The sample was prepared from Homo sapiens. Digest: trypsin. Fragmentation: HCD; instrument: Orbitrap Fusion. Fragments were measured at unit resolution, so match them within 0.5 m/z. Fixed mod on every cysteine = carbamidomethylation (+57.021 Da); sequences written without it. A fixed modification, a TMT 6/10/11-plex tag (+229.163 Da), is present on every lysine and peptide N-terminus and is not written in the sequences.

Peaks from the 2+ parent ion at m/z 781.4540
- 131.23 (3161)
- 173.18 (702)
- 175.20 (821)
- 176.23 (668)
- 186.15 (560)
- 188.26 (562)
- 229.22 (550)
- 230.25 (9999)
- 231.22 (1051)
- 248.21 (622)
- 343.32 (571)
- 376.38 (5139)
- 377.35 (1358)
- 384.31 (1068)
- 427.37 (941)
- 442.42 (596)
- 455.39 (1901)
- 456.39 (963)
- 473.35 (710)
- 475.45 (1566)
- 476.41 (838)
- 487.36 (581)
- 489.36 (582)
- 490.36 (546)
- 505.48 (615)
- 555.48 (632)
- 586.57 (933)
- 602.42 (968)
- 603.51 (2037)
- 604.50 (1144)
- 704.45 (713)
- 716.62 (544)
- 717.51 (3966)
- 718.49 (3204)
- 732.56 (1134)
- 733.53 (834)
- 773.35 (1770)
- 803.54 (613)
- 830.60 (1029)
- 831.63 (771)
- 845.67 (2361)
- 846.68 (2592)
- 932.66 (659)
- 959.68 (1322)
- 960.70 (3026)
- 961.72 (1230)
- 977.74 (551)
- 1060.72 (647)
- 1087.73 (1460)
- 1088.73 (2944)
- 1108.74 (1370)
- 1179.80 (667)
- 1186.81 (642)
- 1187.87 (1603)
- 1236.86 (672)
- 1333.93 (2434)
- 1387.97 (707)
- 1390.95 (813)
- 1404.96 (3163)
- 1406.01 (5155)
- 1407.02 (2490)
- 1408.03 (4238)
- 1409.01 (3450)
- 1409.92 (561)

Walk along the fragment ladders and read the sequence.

The neutral mass is 1560.893 Da for the 2+ precursor at m/z 781.4540.

Series: y; read from: C-terminus; start: water plus a proton (19.018):
y1 376.38: +357.36 = K(+229.16)
y2 475.45: +99.07 = V
y3 603.51: +128.06 = Q
y4 732.56: +129.05 = E
y5 845.67: +113.11 = L/I
y6 960.70: +115.03 = D
MH+ minus the last y ion: 601.20 = maybe W + W, after taking off the terminal +229.16

With a proton (1.007) as the starting point, the b ladder from the N-terminus reads:
b2 384.31: +383.30 = a gap that could be G + P, after taking off the terminal +229.16
b3 455.39: +71.08 = A
b4 602.42: +147.03 = F
b5 717.51: +115.09 = D
b6 830.60: +113.09 = L/I
b7 959.68: +129.08 = E
b8 1087.73: +128.05 = Q
b9 1186.81: +99.08 = V
Remaining mass between the last b ion and MH+ - H2O: 357.08 = K(+229.16)

These steps get as far as [383.30]AFDLEQVK, leaving the gaps open. L is written for L/I.

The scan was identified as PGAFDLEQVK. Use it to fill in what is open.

Gap 383.30 -> (+229.16)-PG (383.237)
The whole peptide comes to 1560.892 Da, against 1560.893 measured.

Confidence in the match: secure, 99%
Peaks accounted for: 376.38 is y1, 377.35 is y1+i, 384.31 is b2, 427.37 is a3, 455.39 is b3, 475.45 is y2, 586.57 is y3-NH3, 602.42 is b4, 603.51 is y3, 717.51 is b5, 732.56 is y4, 773.35 is prec-NH3^2, 830.60 is b6, 845.67 is y5, 959.68 is b7, 960.70 is y6, 961.72 is y6+i, 1087.73 is b8, 1186.81 is b9